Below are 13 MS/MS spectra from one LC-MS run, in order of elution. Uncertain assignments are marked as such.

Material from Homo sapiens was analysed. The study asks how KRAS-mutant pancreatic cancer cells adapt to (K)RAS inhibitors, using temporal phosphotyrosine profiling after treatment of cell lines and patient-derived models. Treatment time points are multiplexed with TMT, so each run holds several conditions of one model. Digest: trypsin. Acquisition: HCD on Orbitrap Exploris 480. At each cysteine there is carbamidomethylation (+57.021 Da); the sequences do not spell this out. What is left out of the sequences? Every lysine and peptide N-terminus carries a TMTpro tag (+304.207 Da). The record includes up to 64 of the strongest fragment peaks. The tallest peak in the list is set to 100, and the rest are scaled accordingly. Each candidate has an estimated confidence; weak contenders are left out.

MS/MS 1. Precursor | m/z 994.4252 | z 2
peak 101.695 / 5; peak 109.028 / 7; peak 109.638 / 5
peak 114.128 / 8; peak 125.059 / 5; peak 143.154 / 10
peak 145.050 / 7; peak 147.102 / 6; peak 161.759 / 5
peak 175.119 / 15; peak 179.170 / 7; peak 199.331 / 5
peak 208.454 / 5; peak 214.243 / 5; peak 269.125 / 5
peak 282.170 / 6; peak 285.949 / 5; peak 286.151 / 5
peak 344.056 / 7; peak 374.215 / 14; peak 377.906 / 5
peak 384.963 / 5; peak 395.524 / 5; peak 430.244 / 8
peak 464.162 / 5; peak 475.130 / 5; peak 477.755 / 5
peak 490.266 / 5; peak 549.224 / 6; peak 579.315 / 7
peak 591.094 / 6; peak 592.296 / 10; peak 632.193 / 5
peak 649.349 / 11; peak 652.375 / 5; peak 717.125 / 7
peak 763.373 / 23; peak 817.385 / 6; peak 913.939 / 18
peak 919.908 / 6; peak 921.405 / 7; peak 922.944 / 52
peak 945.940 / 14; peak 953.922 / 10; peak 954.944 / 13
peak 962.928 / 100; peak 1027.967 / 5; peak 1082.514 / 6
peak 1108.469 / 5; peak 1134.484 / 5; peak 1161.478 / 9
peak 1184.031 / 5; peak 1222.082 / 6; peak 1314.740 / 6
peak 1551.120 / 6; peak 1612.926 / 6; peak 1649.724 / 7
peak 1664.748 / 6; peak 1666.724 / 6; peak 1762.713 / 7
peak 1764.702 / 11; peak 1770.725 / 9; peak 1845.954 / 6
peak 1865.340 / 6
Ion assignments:
- y1, 175.12
- y3, 374.22
- y6, 763.37
- b4, 649.35
- y2-17, 286.15
- b8-64, 1161.48
Leading candidate: GESAGY(ph)M(ox)EPYEAQR - very likely

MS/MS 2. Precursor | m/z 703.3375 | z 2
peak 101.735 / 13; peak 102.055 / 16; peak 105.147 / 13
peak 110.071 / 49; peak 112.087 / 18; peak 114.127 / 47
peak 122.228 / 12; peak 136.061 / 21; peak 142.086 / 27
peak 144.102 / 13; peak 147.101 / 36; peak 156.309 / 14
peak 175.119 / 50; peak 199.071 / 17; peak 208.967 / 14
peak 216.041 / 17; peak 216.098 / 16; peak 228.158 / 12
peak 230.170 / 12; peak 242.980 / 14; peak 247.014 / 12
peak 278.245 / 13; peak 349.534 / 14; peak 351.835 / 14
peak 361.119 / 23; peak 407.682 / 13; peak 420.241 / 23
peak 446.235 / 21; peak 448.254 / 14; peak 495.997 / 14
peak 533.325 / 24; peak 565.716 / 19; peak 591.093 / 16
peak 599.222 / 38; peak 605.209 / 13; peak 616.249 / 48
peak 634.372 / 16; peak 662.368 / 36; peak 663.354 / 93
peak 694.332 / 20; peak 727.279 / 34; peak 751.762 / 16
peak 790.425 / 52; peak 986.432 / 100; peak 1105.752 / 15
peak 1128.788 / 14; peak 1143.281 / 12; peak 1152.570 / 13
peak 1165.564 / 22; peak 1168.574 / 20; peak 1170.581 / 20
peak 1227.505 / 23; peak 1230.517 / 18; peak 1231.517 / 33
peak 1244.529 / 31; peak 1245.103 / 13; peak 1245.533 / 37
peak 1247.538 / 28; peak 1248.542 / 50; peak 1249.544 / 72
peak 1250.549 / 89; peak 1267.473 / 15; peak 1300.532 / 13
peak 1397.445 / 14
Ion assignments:
- y1, 175.12
- y4, 616.25
- y7, 986.43
- b1, 420.24
- b2, 533.33
- b3, 662.37
- b4, 790.43
- y4-17, 599.22
- y5-17, 727.28
- a3, 634.37
- prec-18^2, 694.33
- Imm-E, 102.06
- Imm-R-17, 112.09
- Imm-Y(ph), 216.04
Leading candidate: DLEQPTY(ph)R - near certain

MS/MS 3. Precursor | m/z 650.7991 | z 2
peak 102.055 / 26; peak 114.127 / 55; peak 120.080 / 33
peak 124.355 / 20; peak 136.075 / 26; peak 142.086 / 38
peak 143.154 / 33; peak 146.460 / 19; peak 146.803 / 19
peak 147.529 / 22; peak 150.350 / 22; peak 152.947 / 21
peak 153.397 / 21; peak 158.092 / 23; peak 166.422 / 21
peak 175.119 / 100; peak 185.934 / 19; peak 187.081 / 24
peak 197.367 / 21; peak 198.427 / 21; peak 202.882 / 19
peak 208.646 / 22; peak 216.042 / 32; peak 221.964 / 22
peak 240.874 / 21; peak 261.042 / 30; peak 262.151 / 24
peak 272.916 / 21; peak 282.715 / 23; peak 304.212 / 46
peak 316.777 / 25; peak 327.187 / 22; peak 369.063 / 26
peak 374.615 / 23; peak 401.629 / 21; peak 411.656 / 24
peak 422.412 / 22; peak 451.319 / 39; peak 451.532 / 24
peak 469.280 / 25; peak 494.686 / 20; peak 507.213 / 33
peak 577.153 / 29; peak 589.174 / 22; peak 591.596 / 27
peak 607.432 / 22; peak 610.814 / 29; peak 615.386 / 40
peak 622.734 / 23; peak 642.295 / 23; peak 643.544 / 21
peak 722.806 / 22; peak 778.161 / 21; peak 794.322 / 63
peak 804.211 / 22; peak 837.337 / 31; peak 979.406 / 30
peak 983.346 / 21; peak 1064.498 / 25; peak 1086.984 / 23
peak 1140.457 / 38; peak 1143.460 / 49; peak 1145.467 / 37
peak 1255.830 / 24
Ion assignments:
- y1, 175.12
- y6, 794.32
- b4, 837.34
- b6, 979.41
- y1-17, 158.09
- prec-17^2, 642.30
- Imm-F, 120.08
- Imm-Y, 136.08
- Imm-Y(ph), 216.04
Leading candidate: SDSY(ph)AAFR - very likely

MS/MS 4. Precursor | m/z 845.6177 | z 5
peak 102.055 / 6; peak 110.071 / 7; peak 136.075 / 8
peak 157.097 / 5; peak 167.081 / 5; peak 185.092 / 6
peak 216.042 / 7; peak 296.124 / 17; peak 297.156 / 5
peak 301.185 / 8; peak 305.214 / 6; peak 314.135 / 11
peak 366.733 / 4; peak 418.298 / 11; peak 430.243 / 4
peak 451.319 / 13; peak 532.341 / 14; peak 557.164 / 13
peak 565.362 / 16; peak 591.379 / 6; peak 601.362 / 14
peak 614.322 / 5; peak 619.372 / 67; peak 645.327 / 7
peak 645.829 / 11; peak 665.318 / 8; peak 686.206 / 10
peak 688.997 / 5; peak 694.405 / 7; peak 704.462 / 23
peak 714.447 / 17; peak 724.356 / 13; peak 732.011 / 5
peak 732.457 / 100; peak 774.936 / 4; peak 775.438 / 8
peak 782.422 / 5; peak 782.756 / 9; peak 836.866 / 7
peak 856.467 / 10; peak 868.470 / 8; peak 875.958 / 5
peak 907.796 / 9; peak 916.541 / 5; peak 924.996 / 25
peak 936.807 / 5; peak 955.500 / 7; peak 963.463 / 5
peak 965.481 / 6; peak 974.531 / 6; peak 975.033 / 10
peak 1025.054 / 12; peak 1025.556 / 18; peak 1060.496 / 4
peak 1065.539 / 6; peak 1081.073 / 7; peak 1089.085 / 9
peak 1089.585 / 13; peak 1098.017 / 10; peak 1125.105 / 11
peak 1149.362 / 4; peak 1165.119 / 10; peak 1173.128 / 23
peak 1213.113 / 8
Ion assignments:
- y1, 451.32
- y2, 565.36
- y3, 694.41
- y5, 868.47
- y6, 955.50
- y11^2, 774.94
- y12^2, 856.47
- y13^2, 925.00
- y14^2, 974.53
- y15^2, 1025.05
- y16^2, 1089.09
- y18^2, 1173.13
- y18^3, 782.42
- y25^3, 1060.50
- b1, 418.30
- b2, 532.34
- b3, 619.37
- b4, 732.46
- b6, 916.54
- b3-18, 601.36
- b4-18, 714.45
- a3, 591.38
- a4, 704.46
- int(PS-28), 157.10
- int(PS-18), 167.08
- int(PS), 185.09
- int(PSE-18), 296.12
- int(PAQ), 297.16
- int(PSE), 314.14
- int(PSEY(ph)), 557.16
- int(PSEY(ph)E), 686.21
- Imm-E, 102.06
- Imm-H, 110.07
- Imm-Y, 136.08
- Imm-Y(ph), 216.04
- intact tag, 305.21
- y18^3 M+1, 782.76
- y14^2 M+1, 975.03
- y15^2 M+1, 1025.56
- y16^2 M+1, 1089.59
Leading candidate: LNSLPSEY(ph)ESGSACPAQTVHYRPINLSSSENK - likely; or LNSLPSEYES(ph)GSACPAQTVHYRPINLSSSENK - long shot; or LNSLPSEYESGS(ph)ACPAQTVHYRPINLSSSENK - long shot
The doubt is over which residue is modified.

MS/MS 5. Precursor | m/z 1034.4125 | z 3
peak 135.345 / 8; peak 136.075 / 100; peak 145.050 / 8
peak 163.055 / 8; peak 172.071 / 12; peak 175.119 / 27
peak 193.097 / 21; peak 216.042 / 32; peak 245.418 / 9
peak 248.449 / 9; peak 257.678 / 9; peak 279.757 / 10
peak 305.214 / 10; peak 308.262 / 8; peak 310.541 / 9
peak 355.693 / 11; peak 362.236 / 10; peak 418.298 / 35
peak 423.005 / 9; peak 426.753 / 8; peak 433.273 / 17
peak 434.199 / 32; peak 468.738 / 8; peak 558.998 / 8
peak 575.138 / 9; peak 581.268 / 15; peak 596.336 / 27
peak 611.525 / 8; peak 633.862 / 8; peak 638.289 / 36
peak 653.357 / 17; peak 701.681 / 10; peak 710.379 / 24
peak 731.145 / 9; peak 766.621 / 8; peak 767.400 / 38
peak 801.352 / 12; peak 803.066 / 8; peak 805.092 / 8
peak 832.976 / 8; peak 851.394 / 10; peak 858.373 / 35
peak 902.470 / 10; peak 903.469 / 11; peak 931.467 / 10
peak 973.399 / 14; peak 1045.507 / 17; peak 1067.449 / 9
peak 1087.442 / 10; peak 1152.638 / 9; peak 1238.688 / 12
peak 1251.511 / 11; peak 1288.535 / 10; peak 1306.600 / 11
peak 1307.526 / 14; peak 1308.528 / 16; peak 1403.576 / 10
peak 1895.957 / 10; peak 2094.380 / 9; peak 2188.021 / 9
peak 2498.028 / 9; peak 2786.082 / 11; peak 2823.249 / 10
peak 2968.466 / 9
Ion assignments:
- y1, 175.12
- y4, 434.20
- y5, 581.27
- y6, 638.29
- y7, 801.35
- y8, 858.37
- y9, 973.40
- y10, 1087.44
- y12, 1307.53
- b1, 362.24
- b2, 433.27
- b3, 596.34
- b4, 653.36
- b5, 710.38
- b6, 767.40
- b8, 1067.45
- int(NG), 172.07
- Imm-Y, 136.08
- Imm-Y(ph), 216.04
- intact tag, 305.21
- y12 M+1, 1308.53
Leading candidate: GAYGGGY(ph)GGYDDYNGYNDGYGFGSDR - likely; or GAYGGGYGGY(ph)DDYNGYNDGYGFGSDR - long shot; or GAYGGGYGGYDDY(ph)NGYNDGYGFGSDR - long shot
The doubt is over which residue is modified.

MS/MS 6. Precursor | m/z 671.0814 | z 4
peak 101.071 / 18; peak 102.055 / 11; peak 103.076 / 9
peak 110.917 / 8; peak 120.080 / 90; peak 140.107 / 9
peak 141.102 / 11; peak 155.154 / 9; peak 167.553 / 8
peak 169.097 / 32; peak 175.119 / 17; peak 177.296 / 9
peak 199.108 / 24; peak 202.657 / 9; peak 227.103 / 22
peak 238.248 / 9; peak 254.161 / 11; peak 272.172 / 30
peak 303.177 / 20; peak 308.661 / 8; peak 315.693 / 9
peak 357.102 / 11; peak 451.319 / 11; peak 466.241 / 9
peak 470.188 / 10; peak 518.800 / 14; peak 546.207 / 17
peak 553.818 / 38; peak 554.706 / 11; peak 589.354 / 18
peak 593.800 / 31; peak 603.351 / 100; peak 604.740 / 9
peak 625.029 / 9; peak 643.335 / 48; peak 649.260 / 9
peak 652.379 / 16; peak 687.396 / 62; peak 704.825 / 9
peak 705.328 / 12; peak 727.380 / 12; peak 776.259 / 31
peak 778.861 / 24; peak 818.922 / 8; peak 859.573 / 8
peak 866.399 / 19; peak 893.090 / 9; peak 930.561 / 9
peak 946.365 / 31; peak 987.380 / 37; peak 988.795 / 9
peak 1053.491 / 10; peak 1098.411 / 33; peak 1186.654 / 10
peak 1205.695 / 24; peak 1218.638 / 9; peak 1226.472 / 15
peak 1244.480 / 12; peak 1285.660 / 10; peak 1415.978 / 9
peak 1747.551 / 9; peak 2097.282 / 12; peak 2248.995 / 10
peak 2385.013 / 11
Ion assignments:
- y1, 175.12
- y3, 303.18
- y4, 546.21
- y6, 776.26
- y8, 946.37
- b7^2, 553.82
- b8, 1205.70
- b8^2, 603.35
- b10^2, 687.40
- Imm-Q, 101.07
- Imm-F, 120.08
Leading candidate: QRPYSVAVPAFSQGLDDY(ph)GAR - very likely

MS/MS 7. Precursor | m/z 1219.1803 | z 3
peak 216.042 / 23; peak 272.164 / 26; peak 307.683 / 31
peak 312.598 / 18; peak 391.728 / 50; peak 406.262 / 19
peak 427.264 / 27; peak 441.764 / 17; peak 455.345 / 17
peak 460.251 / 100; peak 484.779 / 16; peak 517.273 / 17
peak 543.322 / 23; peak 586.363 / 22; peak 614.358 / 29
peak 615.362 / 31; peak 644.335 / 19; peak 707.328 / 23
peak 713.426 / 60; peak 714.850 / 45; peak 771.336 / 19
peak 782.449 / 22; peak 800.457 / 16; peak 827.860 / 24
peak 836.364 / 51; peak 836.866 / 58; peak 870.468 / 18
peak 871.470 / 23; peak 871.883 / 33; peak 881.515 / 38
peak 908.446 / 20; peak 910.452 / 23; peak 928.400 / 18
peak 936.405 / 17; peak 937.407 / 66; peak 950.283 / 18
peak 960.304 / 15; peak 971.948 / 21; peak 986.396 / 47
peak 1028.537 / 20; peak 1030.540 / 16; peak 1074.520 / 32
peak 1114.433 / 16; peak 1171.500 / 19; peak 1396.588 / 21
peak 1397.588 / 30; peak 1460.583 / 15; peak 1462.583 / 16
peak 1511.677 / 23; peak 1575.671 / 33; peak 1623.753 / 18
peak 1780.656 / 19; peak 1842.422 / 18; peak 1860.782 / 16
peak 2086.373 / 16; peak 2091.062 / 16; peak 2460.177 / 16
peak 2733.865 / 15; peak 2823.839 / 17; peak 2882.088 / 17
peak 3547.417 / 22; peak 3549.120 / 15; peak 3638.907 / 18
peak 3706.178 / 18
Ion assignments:
- y4, 460.25
- y12, 1460.58
- b1, 406.26
- b2, 543.32
- b2^2, 272.16
- b3, 614.36
- b3^2, 307.68
- b4, 713.43
- b5, 800.46
- y6-64, 644.34
- y8-64, 908.45
- y12-64, 1396.59
- y18-17^2, 1114.43
- b5-18, 782.45
- b5-18^2, 391.73
- b6-18, 881.52
- b7-98^2, 484.78
- b11-98^2, 714.85
- b12-98^2, 836.36
- b13-98^2, 871.88
- b14-98^2, 936.41
- a3, 586.36
- Imm-Y(ph), 216.04
- b12-98^2 M+1, 836.87
- y12-64 M+1, 1397.59
Leading candidate: THAVSVS(ph)ETDDY(ph)AEIIDEEDTYTM(ox)PSTR - toss-up; or THAVS(ph)VSETDDY(ph)AEIIDEEDTYTM(ox)PSTR - long shot
The doubt is over which residue is modified.

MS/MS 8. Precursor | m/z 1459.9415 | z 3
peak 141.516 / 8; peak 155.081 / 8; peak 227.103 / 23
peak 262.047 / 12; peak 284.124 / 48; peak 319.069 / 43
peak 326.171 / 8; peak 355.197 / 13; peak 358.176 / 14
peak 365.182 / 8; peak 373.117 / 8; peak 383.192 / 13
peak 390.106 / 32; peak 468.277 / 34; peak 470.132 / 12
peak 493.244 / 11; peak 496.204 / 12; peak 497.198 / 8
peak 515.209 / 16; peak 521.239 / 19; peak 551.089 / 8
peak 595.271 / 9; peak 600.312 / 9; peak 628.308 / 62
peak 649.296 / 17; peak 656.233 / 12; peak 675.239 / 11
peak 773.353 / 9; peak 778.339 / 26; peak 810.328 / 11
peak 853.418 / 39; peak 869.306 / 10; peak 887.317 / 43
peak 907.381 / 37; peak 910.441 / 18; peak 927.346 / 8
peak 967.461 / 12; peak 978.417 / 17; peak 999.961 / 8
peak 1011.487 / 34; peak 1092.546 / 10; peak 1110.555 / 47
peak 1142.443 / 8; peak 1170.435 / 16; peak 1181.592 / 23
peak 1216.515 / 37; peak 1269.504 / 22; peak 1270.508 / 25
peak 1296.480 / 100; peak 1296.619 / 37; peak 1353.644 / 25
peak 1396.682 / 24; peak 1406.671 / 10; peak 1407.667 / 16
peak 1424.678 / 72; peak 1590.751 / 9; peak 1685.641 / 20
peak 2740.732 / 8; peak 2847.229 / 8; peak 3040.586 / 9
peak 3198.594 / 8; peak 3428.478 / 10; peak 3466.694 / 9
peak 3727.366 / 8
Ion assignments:
- y1, 262.05
- y2, 319.07
- y3, 390.11
- y10, 1296.48
- y13, 1685.64
- b1, 468.28
- b2, 628.31
- b4, 853.42
- b5, 910.44
- b6, 1011.49
- b7, 1110.56
- b8, 1181.59
- b9, 1296.62
- b10, 1353.64
- b11, 1424.68
- b7-18, 1092.55
- b11-18, 1406.67
- b13-18, 1590.75
- a2, 600.31
- a11, 1396.68
- int(PG), 155.08
- int(PE), 227.10
- int(PGE), 284.12
- int(EVP), 326.17
- int(YPP), 358.18
- int(DCP), 373.12
- int(PGEV), 383.19
- int(PDPGE), 496.20
- int(PSGTGD), 515.21
- int(YPPY), 521.24
- int(PDPGEV), 595.27
- int(PPYYQ), 649.30
- int(PPYYQE), 778.34
- int(PYYQEE), 810.33
- b11-18 M+1, 1407.67
Leading candidate: YCPQGTVADGAPSGTGDCPDPGEVPEYPPYYQEEAGY(ph) - very likely

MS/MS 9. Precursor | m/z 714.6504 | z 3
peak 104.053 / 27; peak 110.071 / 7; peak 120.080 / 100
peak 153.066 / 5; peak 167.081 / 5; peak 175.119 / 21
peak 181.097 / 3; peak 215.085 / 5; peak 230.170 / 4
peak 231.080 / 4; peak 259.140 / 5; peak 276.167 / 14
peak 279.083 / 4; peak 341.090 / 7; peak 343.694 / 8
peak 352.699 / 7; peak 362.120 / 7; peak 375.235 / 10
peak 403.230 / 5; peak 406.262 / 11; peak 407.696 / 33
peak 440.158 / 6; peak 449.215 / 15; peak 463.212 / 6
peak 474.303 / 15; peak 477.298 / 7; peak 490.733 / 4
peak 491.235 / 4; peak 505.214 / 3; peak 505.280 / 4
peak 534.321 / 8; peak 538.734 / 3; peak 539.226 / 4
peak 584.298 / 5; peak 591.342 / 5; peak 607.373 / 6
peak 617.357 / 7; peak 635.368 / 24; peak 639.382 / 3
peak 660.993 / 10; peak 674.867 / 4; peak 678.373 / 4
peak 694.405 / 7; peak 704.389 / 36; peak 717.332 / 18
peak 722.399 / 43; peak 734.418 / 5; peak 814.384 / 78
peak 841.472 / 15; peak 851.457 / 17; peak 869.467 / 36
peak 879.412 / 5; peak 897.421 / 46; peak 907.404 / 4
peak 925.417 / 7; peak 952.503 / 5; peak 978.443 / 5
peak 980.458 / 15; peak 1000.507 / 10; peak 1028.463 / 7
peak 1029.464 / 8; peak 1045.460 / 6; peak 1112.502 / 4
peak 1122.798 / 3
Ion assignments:
- y1, 175.12
- y2, 276.17
- y3, 375.24
- y4, 474.30
- y5, 717.33
- y6, 814.38
- y6^2, 407.70
- b1, 406.26
- b2, 477.30
- b3, 534.32
- b4, 635.37
- b5, 722.40
- b6, 869.47
- b7, 1000.51
- y2-17, 259.14
- y7-98, 897.42
- y7-98^2, 449.22
- b4-18, 617.36
- b5-18, 704.39
- b6-18, 851.46
- a4, 607.37
- a5, 694.41
- a6, 841.47
- int(MM(ox)), 279.08
- int(PY(ph)), 341.09
- int(PY(ph)V), 440.16
- int(PY(ph)VV), 539.23
- Imm-M, 104.05
- Imm-F, 120.08
Leading candidate: TAGTSFMM(ox)T(ph)PY(ph)VVTR - likely; or TAGTSFM(ox)MT(ph)PY(ph)VVTR - long shot
The doubt is over which residue is modified.

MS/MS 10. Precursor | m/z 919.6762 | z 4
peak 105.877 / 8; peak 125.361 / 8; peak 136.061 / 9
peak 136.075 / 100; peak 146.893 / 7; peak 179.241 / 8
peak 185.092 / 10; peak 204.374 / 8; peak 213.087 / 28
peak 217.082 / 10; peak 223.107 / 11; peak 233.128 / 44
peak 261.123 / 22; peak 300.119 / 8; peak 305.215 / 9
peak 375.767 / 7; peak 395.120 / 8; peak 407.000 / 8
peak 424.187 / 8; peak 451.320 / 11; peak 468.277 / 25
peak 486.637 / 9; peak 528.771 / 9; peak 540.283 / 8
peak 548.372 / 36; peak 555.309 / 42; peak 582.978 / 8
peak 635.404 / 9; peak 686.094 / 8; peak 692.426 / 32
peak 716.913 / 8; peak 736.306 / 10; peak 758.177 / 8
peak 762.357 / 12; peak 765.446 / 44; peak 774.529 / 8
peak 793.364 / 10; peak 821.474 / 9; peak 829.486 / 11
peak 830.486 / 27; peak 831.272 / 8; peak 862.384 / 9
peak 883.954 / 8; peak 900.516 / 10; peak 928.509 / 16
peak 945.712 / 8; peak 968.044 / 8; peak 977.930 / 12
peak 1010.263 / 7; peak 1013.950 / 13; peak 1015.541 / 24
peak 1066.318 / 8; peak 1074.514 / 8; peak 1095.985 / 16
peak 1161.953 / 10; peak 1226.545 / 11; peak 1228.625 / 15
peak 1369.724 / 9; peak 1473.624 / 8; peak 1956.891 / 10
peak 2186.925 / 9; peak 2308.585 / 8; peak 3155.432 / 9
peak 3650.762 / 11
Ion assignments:
- y1, 451.32
- y2, 548.37
- y3, 635.40
- y4, 692.43
- y5, 829.49
- y13^2, 977.93
- b1, 468.28
- b2, 555.31
- b4, 765.45
- b5, 928.51
- b6, 1015.54
- a5, 900.52
- int(SPD), 300.12
- int(PYY), 424.19
- Imm-Y, 136.08
- intact tag, 305.22
Leading candidate: YSPIYSPDPYYASESEYWTY(ph)HGSPK - toss-up; or YSPIYSPDPYYASESEY(ph)WTYHGSPK - long shot
The doubt is over which residue is modified.

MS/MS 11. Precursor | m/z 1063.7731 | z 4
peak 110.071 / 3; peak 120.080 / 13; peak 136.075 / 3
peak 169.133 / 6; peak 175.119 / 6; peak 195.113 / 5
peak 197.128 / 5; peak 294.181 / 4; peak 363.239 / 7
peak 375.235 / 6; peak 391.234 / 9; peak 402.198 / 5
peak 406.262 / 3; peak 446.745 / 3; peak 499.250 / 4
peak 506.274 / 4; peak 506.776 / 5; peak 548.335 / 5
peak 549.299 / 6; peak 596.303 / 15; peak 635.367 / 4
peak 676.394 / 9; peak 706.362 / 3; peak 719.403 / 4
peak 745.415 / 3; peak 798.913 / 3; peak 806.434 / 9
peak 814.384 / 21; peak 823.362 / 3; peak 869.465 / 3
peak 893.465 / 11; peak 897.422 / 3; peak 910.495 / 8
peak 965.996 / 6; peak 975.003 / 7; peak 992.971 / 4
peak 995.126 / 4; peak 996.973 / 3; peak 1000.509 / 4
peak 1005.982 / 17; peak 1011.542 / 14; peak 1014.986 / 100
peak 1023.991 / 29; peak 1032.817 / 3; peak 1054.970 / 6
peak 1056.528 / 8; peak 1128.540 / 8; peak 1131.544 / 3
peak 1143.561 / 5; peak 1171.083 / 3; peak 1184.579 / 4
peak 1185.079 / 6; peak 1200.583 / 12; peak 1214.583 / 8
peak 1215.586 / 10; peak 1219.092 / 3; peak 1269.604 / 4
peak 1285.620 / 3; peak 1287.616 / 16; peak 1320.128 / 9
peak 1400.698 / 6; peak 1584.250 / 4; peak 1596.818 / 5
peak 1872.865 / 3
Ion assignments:
- y1, 175.12
- y3, 375.24
- y5, 549.30
- y7, 719.40
- y8, 806.43
- y9, 893.47
- y10, 1056.53
- y11, 1143.56
- y12, 1200.58
- y13, 1287.62
- y14, 1400.70
- y16, 1596.82
- y16^2, 798.91
- b3, 548.34
- b4, 676.39
- b6, 910.50
- b7, 1011.54
- b19^2, 1184.58
- y13-18, 1269.60
- b5-18, 745.42
- b20-18^2, 1219.09
- b22-17^2, 1320.13
- int(SVQS), 402.20
- Imm-H, 110.07
- Imm-F, 120.08
- Imm-Y, 136.08
- b19^2 M+1, 1185.08
Leading candidate: GSVQSFTPSPVEYHS(ph)PGLISNSPVLSGSYSSGISSLSR - long shot; or GSVQSFTPS(ph)PVEYHSPGLISNSPVLSGSYSSGISSLSR - long shot; or GSVQSFTPSPVEY(ph)HSPGLISNSPVLSGSYSSGISSLSR - long shot; or GSVQSFTPSPVEYHSPGLISNS(ph)PVLSGSYSSGISSLSR - long shot
The doubt is over which residue is modified.

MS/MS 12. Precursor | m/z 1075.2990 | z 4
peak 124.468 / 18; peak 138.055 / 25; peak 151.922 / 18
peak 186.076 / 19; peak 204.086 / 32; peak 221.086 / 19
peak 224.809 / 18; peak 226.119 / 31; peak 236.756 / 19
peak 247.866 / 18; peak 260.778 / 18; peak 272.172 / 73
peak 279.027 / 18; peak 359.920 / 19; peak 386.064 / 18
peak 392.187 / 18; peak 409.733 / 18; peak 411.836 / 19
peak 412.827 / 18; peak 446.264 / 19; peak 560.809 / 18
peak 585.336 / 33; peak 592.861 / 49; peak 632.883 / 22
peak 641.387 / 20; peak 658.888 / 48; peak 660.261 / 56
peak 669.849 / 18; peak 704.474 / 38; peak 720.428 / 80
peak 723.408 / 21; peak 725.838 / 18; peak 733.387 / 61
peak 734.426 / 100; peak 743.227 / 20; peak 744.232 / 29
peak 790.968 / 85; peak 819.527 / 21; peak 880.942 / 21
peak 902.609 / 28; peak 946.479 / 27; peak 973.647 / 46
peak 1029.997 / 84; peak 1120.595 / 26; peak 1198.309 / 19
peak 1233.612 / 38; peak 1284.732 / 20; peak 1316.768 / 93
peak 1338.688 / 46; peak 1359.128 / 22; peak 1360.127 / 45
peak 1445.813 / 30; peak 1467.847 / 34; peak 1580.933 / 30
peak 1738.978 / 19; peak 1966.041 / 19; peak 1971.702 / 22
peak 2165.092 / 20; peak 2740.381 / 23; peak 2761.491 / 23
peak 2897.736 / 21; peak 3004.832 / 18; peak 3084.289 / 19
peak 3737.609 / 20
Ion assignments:
- y2, 272.17
- y3, 704.47
- y5, 902.61
- y6, 973.65
- y9, 1316.77
- y9^2, 658.89
- y10, 1445.81
- y10^2, 723.41
- y15^2, 1030.00
- b6^2, 592.86
- b7^2, 641.39
- b8, 1467.85
- b8^2, 734.43
- b9, 1580.93
- b9^2, 790.97
- b15^2, 1120.60
- int(PQ), 226.12
- int(PQDGFD), 660.26
- int(PSDY(ph)AE), 743.23
Leading candidate: KSVSSSPWLPQDGFDPSDY(ph)AEPMDAVVKPR - very likely; or KSVSSSPWLPQDGFDPS(ph)DYAEPMDAVVKPR - long shot
The doubt is over which residue is modified.

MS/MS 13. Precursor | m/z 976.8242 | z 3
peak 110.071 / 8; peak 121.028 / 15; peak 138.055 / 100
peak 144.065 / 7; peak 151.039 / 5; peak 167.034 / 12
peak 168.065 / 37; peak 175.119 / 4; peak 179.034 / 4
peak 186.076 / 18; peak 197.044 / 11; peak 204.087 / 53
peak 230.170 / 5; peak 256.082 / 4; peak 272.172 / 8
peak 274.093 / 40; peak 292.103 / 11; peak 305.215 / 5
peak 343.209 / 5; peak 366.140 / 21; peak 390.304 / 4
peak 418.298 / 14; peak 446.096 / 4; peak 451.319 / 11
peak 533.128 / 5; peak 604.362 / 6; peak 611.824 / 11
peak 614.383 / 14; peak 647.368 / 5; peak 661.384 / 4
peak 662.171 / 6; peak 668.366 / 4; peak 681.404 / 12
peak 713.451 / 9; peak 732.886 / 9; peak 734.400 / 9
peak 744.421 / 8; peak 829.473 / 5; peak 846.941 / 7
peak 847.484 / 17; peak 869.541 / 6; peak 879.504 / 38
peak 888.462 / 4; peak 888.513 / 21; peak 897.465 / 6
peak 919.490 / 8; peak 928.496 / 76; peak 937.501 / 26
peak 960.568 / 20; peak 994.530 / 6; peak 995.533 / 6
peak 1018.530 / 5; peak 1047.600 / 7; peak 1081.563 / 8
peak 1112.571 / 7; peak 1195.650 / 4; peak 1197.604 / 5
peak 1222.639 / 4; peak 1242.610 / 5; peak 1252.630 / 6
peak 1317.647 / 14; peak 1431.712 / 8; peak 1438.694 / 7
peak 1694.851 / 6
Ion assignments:
- y1, 175.12
- y2, 272.17
- y3, 343.21
- y7, 681.40
- y9, 879.50
- y10, 994.53
- y11, 1081.56
- b3, 647.37
- b4, 734.40
- b5, 847.48
- b6, 960.57
- b7, 1047.60
- b5-18, 829.47
- intact tag, 305.22
- y10 M+1, 995.53
Leading candidate: DLNSLISSDY(ph)ELLSDPTPGALAPR - very likely